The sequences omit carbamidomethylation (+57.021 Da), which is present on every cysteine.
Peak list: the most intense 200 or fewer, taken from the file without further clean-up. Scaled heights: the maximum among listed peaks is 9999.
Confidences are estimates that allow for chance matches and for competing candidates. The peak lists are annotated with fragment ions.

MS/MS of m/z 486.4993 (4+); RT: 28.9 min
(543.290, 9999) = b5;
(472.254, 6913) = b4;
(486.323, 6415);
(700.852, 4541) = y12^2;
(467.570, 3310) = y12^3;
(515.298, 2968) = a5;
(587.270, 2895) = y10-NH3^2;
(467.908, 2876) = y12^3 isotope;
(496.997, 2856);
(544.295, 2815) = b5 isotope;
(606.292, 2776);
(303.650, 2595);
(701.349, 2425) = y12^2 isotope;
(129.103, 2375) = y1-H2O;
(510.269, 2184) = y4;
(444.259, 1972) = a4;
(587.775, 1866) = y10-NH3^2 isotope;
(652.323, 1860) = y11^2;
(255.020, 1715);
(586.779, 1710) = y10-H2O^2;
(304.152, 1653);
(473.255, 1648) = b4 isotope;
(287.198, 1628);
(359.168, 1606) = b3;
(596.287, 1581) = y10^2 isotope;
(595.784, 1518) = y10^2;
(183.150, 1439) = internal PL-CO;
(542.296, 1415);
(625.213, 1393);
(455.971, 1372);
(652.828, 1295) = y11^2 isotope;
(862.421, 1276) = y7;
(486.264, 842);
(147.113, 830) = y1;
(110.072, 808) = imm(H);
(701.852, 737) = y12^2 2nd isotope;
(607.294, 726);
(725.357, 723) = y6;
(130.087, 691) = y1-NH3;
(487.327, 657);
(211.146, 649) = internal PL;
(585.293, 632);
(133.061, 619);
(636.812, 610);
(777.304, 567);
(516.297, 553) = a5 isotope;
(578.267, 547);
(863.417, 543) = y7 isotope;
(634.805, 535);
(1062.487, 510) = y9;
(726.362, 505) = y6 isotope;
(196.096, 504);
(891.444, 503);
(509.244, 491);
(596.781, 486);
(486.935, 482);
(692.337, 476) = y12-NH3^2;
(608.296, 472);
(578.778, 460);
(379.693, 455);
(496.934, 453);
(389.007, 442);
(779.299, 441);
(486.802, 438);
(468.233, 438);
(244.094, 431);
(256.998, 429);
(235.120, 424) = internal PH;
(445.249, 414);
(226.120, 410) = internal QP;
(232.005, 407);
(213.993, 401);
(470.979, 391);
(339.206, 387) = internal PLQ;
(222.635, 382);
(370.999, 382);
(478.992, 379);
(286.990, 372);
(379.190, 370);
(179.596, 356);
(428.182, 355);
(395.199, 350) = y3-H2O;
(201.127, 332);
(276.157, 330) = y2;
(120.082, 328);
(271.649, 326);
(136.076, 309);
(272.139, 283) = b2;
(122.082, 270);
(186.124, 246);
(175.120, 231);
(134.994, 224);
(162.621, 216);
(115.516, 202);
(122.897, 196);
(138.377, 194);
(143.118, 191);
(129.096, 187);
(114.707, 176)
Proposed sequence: RDSLAPLQAEHSQPHEK (confident)
Elemental formula: C82H131N27O28; Precursor error: +1.2 ppm; Explained intensity: 61%; Backbone bonds with an ion: 12 of 16; Measured neutral mass: 1941.968 Da; Order taken from the database: R1-D2, A9-E10, S12-Q13, P14-H15

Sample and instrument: Derived from Homo sapiens. The proteins were cleaved with trypsin. Frag. method: HCD.